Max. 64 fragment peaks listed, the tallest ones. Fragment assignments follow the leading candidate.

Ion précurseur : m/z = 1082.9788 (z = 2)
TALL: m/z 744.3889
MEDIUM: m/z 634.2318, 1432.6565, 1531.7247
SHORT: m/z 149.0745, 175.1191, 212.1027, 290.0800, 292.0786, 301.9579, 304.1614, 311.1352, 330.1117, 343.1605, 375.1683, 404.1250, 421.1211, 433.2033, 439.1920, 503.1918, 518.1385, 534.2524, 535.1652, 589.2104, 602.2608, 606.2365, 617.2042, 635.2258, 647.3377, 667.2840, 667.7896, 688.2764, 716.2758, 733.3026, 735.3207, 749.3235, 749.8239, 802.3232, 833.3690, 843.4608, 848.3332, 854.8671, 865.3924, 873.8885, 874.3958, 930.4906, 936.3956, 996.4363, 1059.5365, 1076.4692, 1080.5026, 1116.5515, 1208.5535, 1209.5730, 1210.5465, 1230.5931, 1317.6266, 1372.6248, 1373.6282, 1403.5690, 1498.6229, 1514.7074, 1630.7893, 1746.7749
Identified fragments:
| m/z | ion |
|---|---|
| 175.1191 | y1 |
| 304.1614 | y2 |
| 433.2033 | y3 |
| 534.2524 | y4 |
| 647.3377 | y5 |
| 744.3889 | y6 |
| 843.4608 | y7 |
| 930.4906 | y8 |
| 1059.5365 | y9 |
| 1116.5515 | y10 |
| 1230.5931 | y11 |
| 1317.6266 | y12 |
| 1432.6565 | y13 |
| 1531.7247 | y14 |
| 1630.7893 | y15 |
| 292.0786 | b2 |
| 421.1211 | b3 |
| 535.1652 | b4 |
| 634.2318 | b5 |
| 733.3026 | b6 |
| 848.3332 | b7 |
| 1514.7074 | y14-NH3 |
| 518.1385 | b4-NH3 |
| 617.2042 | b5-NH3 |
| 716.2758 | b6-NH3 |
| 1403.5690 | b13-H2O |
| 606.2365 | a5 |
| 290.0800 | internal C[+57.0215]E |
| 343.1605 | internal ENV |
| 404.1250 | internal C[+57.0215]EN |
| 503.1918 | internal C[+57.0215]ENV |
Best hit: MC[+57.0215]ENVVDSNGESVPLTEER - 99%
PTMs: carbamidomethylation on C2
Precursor error: +0.8 ppm
Matched intensity: 76%
Cleavages seen: 17 of 18
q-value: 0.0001
Measured neutral mass: 2163.943 Da
Residues the ladder does not order: M1-C2

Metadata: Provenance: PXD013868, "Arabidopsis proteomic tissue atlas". Species: Arabidopsis thaliana. Sample conditions: strain: Columbia-0; genotype: wild type. Protease used: trypsin. Peptides were fragmented with HCD and the spectra were recorded on Q Exactive HF.